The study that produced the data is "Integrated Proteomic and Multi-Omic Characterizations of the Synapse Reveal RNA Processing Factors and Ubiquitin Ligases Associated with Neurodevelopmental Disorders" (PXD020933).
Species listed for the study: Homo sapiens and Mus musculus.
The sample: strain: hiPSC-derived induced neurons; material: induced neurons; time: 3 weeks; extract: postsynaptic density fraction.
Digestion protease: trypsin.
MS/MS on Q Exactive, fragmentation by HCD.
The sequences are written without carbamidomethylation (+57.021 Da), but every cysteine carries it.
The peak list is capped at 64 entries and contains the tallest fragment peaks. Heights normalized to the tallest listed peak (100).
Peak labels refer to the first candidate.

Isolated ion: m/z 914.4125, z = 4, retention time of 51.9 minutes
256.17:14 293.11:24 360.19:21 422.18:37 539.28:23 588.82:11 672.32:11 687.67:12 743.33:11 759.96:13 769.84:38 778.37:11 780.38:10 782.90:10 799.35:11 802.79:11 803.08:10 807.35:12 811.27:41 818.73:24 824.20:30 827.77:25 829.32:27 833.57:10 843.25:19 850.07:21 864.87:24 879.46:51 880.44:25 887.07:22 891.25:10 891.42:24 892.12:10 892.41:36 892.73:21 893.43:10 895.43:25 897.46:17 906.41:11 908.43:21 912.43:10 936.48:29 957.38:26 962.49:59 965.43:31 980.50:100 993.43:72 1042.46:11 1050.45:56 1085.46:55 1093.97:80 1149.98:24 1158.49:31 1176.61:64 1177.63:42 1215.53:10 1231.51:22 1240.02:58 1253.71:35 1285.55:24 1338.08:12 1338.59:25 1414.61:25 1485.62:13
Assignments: [(256.17, "b3"), (293.11, "int YE"), (360.19, "int PVY"), (422.18, "y3"), (539.28, "b10 2+"), (588.82, "b11 2+"), (780.38, "b7"), (807.35, "y13 2+"), (829.32, "y6"), (864.87, "y14 2+"), (879.46, "b8"), (957.38, "y7"), (962.49, "b9-H2O"), (980.50, "b9"), (993.43, "y17 2+"), (1050.45, "y18 2+"), (1085.46, "y8"), (1093.97, "y19 2+"), (1149.98, "y20-NH3 2+"), (1158.49, "y20 2+"), (1176.61, "b11"), (1231.51, "y21-NH3 2+"), (1240.02, "y21 2+"), (1285.55, "y10"), (1338.08, "y23 2+"), (1338.59, "y23 2+ M+1"), (1414.61, "y11"), (1485.62, "y12")]
Peptide matches: {"AIALCHNVTPVYESNGVTDQAEAEKQYEDSCR": "90%"}
Formula: C152H236N44O57S2; Monoisotopic mass: 3653.6362 Da; Error: -4.2 ppm; Matched intensity: 59%; Bonds covered: 19 of 31; From protein: Probable phospholipid-transporting ATPase IIA (ATP9A, O75110); Location: 462-493; Species: Homo sapiens; Residues whose order the peaks leave open: A1-A3, L4-N7, G16-T18, A23-E24, Y27-D29, S30-R32